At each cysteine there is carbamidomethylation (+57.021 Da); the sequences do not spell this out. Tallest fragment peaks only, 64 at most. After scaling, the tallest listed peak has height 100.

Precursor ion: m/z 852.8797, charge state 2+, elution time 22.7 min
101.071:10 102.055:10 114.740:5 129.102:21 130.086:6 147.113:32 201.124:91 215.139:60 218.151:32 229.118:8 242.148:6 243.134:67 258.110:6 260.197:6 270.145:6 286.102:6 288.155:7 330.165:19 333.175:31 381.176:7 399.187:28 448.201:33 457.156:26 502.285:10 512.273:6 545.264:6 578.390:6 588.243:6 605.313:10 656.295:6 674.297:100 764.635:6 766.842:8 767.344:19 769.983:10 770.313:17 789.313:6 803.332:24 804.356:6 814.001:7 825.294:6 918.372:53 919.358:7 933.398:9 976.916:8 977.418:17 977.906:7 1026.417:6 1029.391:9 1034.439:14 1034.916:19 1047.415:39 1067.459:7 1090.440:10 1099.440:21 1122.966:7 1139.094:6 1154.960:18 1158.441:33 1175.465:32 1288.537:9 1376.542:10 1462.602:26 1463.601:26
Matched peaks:
674.297  y6
201.124  y2-NH3
243.134  b2
215.139  a2
918.372  y8
1047.415  y9
1158.441  y10-NH3
448.201  y4
218.151  y2
1175.465  y10
147.113  y1
333.175  y3
399.187  b4-H2O
457.156  internal-PEN(deam)D
1463.601  y13 isotope
1462.602  y13
803.332  y7
129.102  y1-H2O
330.165  b3
101.071  immonium Q
102.055  immonium E
1288.537  y11
1029.391  y9-H2O
288.155  internal-SSL
130.086  y1-NH3
588.243  y10++
512.273  b5-H2O
242.148  internal-LQ
258.110  internal-QE
656.295  y6-H2O
270.145  internal-SSL-H2O
Plausible peptides:
1. IESSLQEDEPEN(deam)DAK (0.99)
PTMs: deamidation on N12; Elemental formula: C69H109N17O33; Monoisotopic mass: 1703.7374 Da; Backbone bonds with an ion: 12 of 14; Protein match: Complex I assembly factor TIMMDC1, mitochondrial (TIMMDC1, Q9NPL8); Location: 250-264; Protein's organism: Homo sapiens; Precursor neutral mass: 1703.745 Da; Residues whose order the peaks leave open: I1-E2, P10-E11

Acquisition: This one is from Homo sapiens. Sample conditions: method: Q Exactive, LC-MS/MS. Proteolysis was carried out with trypsin. The fragmentation method was HCD.